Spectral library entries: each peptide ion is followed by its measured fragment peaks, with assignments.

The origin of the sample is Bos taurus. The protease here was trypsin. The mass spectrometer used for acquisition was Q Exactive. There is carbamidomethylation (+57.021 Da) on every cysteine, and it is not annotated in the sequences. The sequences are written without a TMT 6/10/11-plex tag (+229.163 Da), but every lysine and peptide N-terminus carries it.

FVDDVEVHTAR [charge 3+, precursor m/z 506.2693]
102.055 11 Imm-E
110.071 29 Imm-H
112.087 4 Imm-R-NH3
116.070 2
120.081 5 Imm-F
133.043 8
136.075 3
158.092 4 y1-NH3
173.150 4
175.118 15 y1
175.156 4
176.159 7
178.064 2
186.153 2
188.159 3
201.123 2
230.170 62 cleaved tag
233.630 4 y4-H2O^2
237.135 2
239.114 3
242.635 11 y4^2
246.156 3 y2
248.180 4
262.151 4
280.219 4
292.169 3 y5^2
294.217 3
330.183 4
330.270 2
331.272 2
336.762 4
347.204 13 y3
350.760 3
376.275 25
377.237 5 b1
387.261 2
393.233 2
416.776 3
429.301 3
430.306 3
430.771 3
432.310 2
433.302 2
439.779 18
466.251 2 y4-H2O
467.236 2 y4-NH3
476.305 4 b2
484.262 15 y4
487.324 55
488.310 100
583.332 9 y5
591.333 9 b3
606.372 3
619.400 2
665.346 6
706.359 33 b4
712.371 6 y6
780.431 3
805.428 7 b5
851.469 8
852.471 16
854.475 12
856.471 4
934.471 8 b6
Match confidence: 0.99

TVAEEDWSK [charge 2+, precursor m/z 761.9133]
102.055 4 Imm-E
110.071 8
120.080 4
136.075 6
159.091 3 Imm-W
173.149 9
175.119 3
175.156 9
186.153 5
188.160 7
201.086 4 internal AE
230.170 100 cleaved tag
248.180 12
287.191 8
303.223 7 a1
317.202 4
331.217 25 b1
359.212 7
376.276 38 y1
402.218 8
402.291 7 a2
412.275 3 b2-H2O
430.286 20 b2
463.307 13 y2
473.329 8 a3
475.344 3
489.359 11
501.322 10 b3
505.319 4
544.326 3
560.399 5
630.367 10 b4
649.387 25 y3
652.344 3
674.436 7
676.343 4
690.403 3
701.328 3
704.343 5
733.369 4
744.395 3
745.386 3
752.906 9 precursor-H2O^2
759.406 5 b5
764.415 6 y4
817.409 9
873.950 3
874.436 26 b6
893.456 4 y5
902.522 3
903.519 4
909.467 4
973.989 4
1022.487 5 y6
1032.515 3 a7
1060.501 4 b7
1062.589 3
1093.530 9 y7
1147.550 3 b8
1192.614 6 y8
1293.666 4
1364.687 8
1365.697 11
1366.691 17
Match confidence: 0.99